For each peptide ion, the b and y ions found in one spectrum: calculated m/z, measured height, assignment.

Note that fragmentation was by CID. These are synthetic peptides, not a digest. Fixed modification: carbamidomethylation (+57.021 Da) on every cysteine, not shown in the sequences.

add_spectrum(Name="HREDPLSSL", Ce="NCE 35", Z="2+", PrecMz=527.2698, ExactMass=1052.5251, mass_to_charge=[219.134, 269.622, 294.167, 306.166, 318.148, 374.690, 418.206, 423.210, 461.723, 516.303, 538.237, 631.330, 635.290, 748.374, 760.372, 835.406, 916.473, 922.438], rel_int=[17, 9, 6, 10, 4, 29, 81, 4, 80, 63, 100, 1, 3, 51, 2, 21, 2, 3], ion=["y2", "b4++", "b2", "y3", "b5++", "b6++", "b7++", "b3", "b8++", "y5", "b4", "y6", "b5", "b6", "y7", "b7", "y8", "b8"])

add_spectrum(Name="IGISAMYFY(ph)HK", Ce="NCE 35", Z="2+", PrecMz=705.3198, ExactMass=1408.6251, mass_to_charge=[284.172, 371.229, 419.170, 442.266, 484.690, 520.209, 527.201, 563.725, 573.307, 620.267, 632.267, 648.778, 674.270, 736.370, 837.333, 883.438, 968.374, 1039.411, 1126.443, 1239.527, 1263.527, 1296.548], rel_int=[9, 3, 2, 16, 8, 10, 38, 90, 12, 53, 6, 80, 70, 7, 100, 5, 84, 50, 67, 4, 15, 4], ion=["y2", "b4", "y5++", "b5", "y6++", "y7++", "y3", "y8++", "b6", "y9++", "b10++", "y10++", "y4", "b7", "y5", "b8", "y6", "y7", "y8", "y9", "b10", "y10"])

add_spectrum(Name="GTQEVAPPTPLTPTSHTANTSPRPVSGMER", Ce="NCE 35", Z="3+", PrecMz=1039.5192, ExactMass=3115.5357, mass_to_charge=[515.246, 586.283, 881.436, 962.968, 1013.492, 1118.561, 1169.084, 1217.611, 1266.137, 1301.656, 1351.190], rel_int=[2, 4, 1, 3, 1, 7, 1, 7, 100, 31, 3], ion=["b5", "b6", "b9", "y18++", "y19++", "y21++", "y22++", "y23++", "y24++", "y25++", "y26++"])

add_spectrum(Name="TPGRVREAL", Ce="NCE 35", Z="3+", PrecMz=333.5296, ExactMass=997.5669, mass_to_charge=[132.102, 199.108, 398.725, 400.741, 412.230, 434.243, 449.267], rel_int=[2, 2, 3, 48, 2, 20, 100], ion=["y1", "b2", "b7++", "y7++", "b4", "b8++", "y8++"])

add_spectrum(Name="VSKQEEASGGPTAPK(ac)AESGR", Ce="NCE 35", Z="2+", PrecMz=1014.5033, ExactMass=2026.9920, mass_to_charge=[319.172, 443.261, 448.215, 519.252, 528.278, 556.788, 572.304, 585.299, 586.283, 689.358, 701.346, 755.381, 772.384, 786.410, 857.448, 859.416, 898.937, 916.437, 958.495, 964.969, 973.458, 1055.548, 1112.569, 1169.591, 1171.559, 1242.596, 1256.623, 1327.660, 1456.703, 1509.754, 1585.745, 1709.834], rel_int=[6, 3, 3, 9, 1, 1, 2, 1, 3, 2, 7, 3, 7, 100, 15, 14, 2, 5, 2, 4, 9, 21, 16, 22, 22, 25, 22, 11, 5, 2, 2, 1], ion=["y3", "b4", "y4", "y5", "y10++", "y11++", "b5", "y12++", "b12++", "y6", "b6", "b15++", "b7", "y7", "y8", "b8", "b18++", "b9", "y9", "y19++", "b10", "y10", "y11", "y12", "b12", "b13", "y13", "y14", "y15", "b15", "y16", "b17"])